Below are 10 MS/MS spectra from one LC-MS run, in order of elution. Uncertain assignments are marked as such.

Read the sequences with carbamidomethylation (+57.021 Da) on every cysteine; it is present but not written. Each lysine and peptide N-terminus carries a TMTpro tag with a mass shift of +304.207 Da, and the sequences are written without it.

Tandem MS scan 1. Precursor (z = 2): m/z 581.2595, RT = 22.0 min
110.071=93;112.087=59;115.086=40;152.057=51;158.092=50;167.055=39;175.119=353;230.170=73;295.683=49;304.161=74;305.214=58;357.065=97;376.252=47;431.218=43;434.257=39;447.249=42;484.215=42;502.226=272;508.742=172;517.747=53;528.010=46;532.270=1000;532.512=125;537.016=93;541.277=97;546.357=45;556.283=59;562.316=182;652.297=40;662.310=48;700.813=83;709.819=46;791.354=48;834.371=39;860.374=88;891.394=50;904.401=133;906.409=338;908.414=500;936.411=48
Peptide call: AADES(+79.97)ER, 55%
Precursor neutral mass: 1160.504 Da
Marked peaks: imm R-NH3 112.087, y1-NH3 158.092, y1 175.119, y2 304.161, whole tag 305.214, b1 376.252, y4-H3PO4 502.226, parent-H3PO4++ 532.270, b3 562.316

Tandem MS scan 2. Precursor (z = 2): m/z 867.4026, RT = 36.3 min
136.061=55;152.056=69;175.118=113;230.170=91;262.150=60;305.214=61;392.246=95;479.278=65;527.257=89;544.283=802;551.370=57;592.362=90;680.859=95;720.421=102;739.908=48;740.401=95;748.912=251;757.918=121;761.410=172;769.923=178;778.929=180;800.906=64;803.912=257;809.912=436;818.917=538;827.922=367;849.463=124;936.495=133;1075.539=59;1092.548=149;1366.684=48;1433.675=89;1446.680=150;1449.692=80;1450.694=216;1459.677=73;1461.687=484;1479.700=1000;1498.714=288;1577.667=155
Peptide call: SSLQESSS(+79.97)PGQSR, 85%; SSLQESS(+79.97)SPGQSR, 10%
Too few site-determining ions to place the modification firmly.
Formula: C60[13C]7H114N19[15N]2O30P
Cleavages seen: 9 of 12
Source protein: TATA element modulatory factor (Tmf1, B9EKI3)
Precursor neutral mass: 1732.791 Da
Marked peaks (best match): y1 175.118, y2 262.150, whole tag 305.214, b1 392.246, b2 479.278, y5-NH3 527.257, y5 544.283, b3 592.362, b4 720.421, b5 849.463, b6 936.495, b8-H3PO4 1092.548

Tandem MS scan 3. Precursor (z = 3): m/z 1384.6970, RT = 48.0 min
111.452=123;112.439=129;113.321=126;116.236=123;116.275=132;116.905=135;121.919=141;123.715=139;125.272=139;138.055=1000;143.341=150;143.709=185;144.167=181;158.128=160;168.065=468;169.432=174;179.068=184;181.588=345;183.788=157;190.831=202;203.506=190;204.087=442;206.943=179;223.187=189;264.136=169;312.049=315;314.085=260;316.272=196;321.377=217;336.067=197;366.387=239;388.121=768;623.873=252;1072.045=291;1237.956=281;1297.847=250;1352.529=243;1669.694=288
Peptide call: none found
Precursor neutral mass: 4151.069 Da

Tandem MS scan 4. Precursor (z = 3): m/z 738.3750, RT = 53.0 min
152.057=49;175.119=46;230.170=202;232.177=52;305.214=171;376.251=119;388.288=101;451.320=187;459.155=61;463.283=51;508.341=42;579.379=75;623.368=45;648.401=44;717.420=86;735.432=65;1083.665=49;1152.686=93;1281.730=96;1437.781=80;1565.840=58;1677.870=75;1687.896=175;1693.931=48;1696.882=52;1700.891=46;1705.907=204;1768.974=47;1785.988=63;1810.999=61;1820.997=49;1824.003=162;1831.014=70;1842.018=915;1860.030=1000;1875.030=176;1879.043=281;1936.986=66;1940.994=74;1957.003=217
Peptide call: unidentified
Precursor neutral mass: 2212.103 Da

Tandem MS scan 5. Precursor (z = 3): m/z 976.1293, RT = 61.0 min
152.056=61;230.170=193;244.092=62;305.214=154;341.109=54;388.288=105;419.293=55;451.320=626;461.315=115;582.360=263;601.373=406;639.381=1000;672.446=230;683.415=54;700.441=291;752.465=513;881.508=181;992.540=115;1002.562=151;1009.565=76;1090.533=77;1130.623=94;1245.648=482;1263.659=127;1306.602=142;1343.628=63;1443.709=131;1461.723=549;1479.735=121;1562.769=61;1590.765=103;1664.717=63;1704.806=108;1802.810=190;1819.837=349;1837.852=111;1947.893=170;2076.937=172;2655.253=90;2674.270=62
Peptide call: RAS(+79.97)VSTNQDTDENDQELGMK, 60%; RASVS(+79.97)TNQDTDENDQELGMK, 25%; RASVST(+79.97)NQDTDENDQELGMK, 10%
Too few site-determining ions to place the modification firmly.
Source protein: 182 kDa tankyrase-1-binding protein (Tnks1bp1, P58871)
Precursor neutral mass: 2925.366 Da
Marked peaks (best match): internal QD 244.092, whole tag 305.214, y1 451.320, b1 461.315, y2 582.360, b3-H3PO4 601.373, y3 639.381, b4-H3PO4 700.441, y4 752.465, y5 881.508, y6-NH3 992.540, b7-H3PO4 1002.562, y6 1009.565, b8-H3PO4 1130.623, b9-H3PO4 1245.648, b9 1343.628, b11-H3PO4 1461.723, b12-H3PO4 1590.765, b13-H3PO4 1704.806, b14-H3PO4 1819.837, b15-H3PO4 1947.893, b16-H3PO4 2076.937

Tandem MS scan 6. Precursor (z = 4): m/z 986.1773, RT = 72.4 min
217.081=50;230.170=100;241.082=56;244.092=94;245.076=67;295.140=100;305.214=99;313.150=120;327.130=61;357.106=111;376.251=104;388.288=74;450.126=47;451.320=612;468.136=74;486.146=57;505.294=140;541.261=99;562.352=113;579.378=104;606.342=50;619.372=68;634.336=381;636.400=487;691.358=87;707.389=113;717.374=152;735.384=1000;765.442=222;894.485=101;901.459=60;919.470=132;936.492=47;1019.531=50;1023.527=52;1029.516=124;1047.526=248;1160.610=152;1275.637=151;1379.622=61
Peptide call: AEETPSQLDQDTQVQDMDEGS(+79.97)DDEEEGQK, 85%; AEETPSQLDQDT(+79.97)QVQDMDEGSDDEEEGQK, 10%
Too few site-determining ions to place the modification firmly.
Formula: C143[13C]14H248N37[15N]4O72PS
Cleavages seen: 14 of 28
Source protein: Splicing factor 3A subunit 1 (Sf3a1, Q8K4Z5)
Precursor neutral mass: 3940.680 Da
Marked peaks (best match): internal DT 217.081, internal DQ 244.092, internal DE 245.076, internal PSQ-H2O 295.140, whole tag 305.214, internal PSQ 313.150, b1 376.251, y1 451.320, b2 505.294, internal PSQLD 541.261, y2-NH3 562.352, y2 579.378, a3 606.342, y3-NH3 619.372, b3 634.336, y3 636.400, a4 707.389, b4-H2O 717.374, b4 735.384, y4 765.442, y5 894.485, b6-H2O 901.459, b6 919.470, a7 1019.531, y6 1023.527, b7-H2O 1029.516, b7 1047.526, b8 1160.610, b9 1275.637, y10-H3PO4 1379.622

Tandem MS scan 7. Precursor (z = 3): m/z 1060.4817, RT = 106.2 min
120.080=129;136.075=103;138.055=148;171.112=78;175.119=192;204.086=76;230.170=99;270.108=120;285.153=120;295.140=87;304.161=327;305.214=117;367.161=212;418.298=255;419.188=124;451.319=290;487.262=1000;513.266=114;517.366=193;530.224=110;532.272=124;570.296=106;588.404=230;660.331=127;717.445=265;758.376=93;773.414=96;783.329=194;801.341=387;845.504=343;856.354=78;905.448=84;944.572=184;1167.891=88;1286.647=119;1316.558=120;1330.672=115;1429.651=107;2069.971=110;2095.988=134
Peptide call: none found
Precursor neutral mass: 3178.423 Da

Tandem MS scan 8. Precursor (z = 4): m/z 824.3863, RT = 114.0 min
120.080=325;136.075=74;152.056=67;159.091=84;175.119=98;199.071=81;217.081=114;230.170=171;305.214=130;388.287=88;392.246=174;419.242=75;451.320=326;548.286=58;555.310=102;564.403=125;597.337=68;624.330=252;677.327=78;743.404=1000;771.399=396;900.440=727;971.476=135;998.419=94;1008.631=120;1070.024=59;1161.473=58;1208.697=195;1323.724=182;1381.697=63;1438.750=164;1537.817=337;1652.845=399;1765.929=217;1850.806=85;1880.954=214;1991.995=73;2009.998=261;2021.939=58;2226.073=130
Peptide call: SYS(+79.97)FEASEEDLDVDDKVEELMR, 99%
Formula: C126[13C]14H219N28[15N]4O54PS
Cleavages seen: 17 of 21
Source protein: Homeobox-containing protein 1 (Hmbox1, Q8BJA3)
Precursor neutral mass: 3293.516 Da
Marked peaks: imm F 120.080, imm Y 136.075, y1 175.119, internal SE-H2O 199.071, internal SE 217.081, whole tag 305.214, b1 392.246, y3 419.242, y4 548.286, b2 555.310, b3-H3PO4 624.330, y5 677.327, b4-H3PO4 771.399, b5-H3PO4 900.440, b6-H3PO4 971.476, b5 998.419, y15++ 1070.024, y7 1208.697, y8 1323.724, y9 1438.750, y10 1537.817, y11 1652.845, y12 1765.929, y13 1880.954, y14-H2O 1991.995, y14 2009.998, y16 2226.073

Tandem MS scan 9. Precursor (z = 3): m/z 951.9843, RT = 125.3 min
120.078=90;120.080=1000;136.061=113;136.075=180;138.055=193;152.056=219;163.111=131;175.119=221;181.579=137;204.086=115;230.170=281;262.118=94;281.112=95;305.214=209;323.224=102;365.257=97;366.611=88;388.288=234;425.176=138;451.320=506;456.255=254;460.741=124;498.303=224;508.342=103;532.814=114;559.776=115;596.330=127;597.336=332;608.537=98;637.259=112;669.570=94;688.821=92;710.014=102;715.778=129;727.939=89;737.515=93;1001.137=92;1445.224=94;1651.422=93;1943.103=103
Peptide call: no reliable match
Precursor neutral mass: 2852.931 Da

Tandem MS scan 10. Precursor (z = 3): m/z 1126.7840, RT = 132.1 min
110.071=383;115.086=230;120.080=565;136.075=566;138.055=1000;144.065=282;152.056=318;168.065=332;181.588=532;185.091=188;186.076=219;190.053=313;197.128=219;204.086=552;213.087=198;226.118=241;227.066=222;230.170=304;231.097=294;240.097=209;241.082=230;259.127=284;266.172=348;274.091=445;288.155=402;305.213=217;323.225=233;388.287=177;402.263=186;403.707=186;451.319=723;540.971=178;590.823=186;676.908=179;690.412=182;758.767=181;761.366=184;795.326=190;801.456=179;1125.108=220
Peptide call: unidentified
Precursor neutral mass: 3377.330 Da

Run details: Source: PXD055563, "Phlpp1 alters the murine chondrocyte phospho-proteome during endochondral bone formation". The biological source of the sample is Mus musculus. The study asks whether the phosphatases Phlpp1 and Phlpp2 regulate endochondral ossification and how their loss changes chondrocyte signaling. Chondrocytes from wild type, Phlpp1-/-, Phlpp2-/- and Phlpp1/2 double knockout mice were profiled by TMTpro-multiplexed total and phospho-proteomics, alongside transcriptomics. Enzyme: trypsin. The instrument used was Orbitrap Fusion Lumos.